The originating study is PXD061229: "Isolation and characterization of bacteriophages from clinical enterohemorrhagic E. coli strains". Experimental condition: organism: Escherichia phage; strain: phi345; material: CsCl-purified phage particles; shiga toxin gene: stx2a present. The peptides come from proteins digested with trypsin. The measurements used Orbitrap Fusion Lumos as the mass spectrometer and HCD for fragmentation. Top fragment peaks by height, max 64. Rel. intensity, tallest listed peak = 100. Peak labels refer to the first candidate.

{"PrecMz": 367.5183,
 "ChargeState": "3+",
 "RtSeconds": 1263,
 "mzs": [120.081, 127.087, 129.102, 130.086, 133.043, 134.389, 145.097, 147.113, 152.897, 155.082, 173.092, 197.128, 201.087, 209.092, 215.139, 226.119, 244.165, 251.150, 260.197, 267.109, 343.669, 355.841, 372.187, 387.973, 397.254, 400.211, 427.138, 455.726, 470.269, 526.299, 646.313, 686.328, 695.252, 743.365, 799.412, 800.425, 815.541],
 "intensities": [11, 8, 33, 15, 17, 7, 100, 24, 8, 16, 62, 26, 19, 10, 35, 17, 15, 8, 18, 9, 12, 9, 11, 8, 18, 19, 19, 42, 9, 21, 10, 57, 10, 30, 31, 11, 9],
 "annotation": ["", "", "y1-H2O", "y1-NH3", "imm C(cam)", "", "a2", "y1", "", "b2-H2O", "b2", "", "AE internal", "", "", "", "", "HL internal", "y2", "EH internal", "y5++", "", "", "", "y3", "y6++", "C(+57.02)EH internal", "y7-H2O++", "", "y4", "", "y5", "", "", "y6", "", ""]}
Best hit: TAEIC(+57.02)EHLK, 99%
Error: -0.1 ppm
Intensity explained: 69%
Cleavages seen: 7 of 8
Precursor neutral mass: 1099.533 Da